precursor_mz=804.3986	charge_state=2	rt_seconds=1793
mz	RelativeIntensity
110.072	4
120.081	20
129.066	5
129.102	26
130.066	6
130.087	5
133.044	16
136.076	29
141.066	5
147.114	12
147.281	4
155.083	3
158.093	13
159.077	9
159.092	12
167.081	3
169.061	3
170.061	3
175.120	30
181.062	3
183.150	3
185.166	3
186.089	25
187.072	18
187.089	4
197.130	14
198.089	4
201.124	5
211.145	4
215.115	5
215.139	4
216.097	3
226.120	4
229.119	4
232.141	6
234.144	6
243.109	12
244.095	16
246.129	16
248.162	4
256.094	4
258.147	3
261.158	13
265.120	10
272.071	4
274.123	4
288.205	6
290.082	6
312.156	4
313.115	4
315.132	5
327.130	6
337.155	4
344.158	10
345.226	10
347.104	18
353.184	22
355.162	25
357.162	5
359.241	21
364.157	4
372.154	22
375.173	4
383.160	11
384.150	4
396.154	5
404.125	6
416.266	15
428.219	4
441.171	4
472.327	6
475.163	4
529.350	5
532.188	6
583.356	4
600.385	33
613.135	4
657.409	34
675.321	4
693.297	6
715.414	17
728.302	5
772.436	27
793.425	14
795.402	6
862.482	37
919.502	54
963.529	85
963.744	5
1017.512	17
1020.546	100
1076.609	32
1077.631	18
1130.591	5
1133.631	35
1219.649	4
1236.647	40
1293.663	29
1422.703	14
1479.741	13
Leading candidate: (+57.02)-AGGEC(+57.02)LTFDQLALR
Probability: 70%
Alternative assignments: AGGE(+57.02)C(+57.02)LTFDQLALR (prob. 15%)
The peaks do not settle the modification site.
Observed mass: 1606.783 Da
Marked peaks, taking the likeliest candidate: 175.120: y1, 288.205: y2, 359.241: y3, 472.327: y4, 600.385: y5, 715.414: y6, 862.482: y7, 963.529: y8, 1076.609: y9, 1236.647: y10, 1422.703: y12, 1479.741: y13, 129.066: b1, 186.089: b2, 243.109: b3, 372.154: b4, 532.188: b5, 583.356: y5-NH3, 728.302: b7-H2O, 158.093: a2, 215.115: a3, 344.158: a4, 795.402: precursor-H2O++, 244.095: internal GGE, 347.104: internal GEC(+57.02), 357.162: internal C(+57.02)LT-H2O, 375.173: internal C(+57.02)LT, 404.125: internal GGEC(+57.02), 428.219: internal DQLA, 120.081: imm. F, 133.044: imm. C(cam)

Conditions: The specimen is from Arabidopsis thaliana. The study profiles proteins interacting with the receptor kinase FERONIA in Arabidopsis using pupylation-based proximity tagging (PUP-IT) with FLAG-PupE enrichment. Protoplasts transiently expressing FER-PafA (or PafA alone) and seedlings or flowers of an estradiol-inducible PUP-IT FER transgenic line (estradiol versus DMSO) were analysed in triplicate. Sample conditions: strain: Col-0; extract: anti-FLAG immunoprecipitation of pupylated proteins. Digested with trypsin. MS/MS on Orbitrap Fusion Lumos, fragmentation by HCD.